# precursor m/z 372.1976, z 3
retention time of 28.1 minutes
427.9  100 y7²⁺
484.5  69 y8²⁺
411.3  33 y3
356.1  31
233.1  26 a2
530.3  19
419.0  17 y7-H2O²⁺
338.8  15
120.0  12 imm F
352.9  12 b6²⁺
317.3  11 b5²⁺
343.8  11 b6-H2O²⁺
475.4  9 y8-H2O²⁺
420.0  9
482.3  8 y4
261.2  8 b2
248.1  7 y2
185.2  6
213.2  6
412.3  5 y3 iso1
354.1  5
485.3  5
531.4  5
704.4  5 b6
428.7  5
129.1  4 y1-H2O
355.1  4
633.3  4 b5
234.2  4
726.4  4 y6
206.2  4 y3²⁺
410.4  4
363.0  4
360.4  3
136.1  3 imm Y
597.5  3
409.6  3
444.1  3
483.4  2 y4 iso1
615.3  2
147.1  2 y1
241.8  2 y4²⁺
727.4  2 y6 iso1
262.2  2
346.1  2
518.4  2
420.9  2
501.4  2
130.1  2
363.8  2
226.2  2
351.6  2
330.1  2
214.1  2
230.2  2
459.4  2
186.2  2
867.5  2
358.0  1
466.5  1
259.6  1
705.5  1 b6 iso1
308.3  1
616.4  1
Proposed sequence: FIKEDAYTK
Conf.: 0.99
Modified residues: none; Elemental formula: C52H79N11O16; Monoisotopic mass: 1113.5706 Da; Share of listed intensity explained: 69%; Observed mass: 1113.571 Da

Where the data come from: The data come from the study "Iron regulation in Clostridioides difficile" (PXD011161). Sample species: Clostridioides difficile 050-P50-2011. Experimental condition: material: cells (cytoplasmic proteome); genotype: wild type; treatment: high iron; dose: 15 µM iron; time: exponential growth phase; medium: Clostridium difficile minimal medium (CDMM). The digesting enzyme was trypsin. Spectra were recorded on LTQ Orbitrap Elite using CID fragmentation. Fragment tolerance: 0.5 m/z.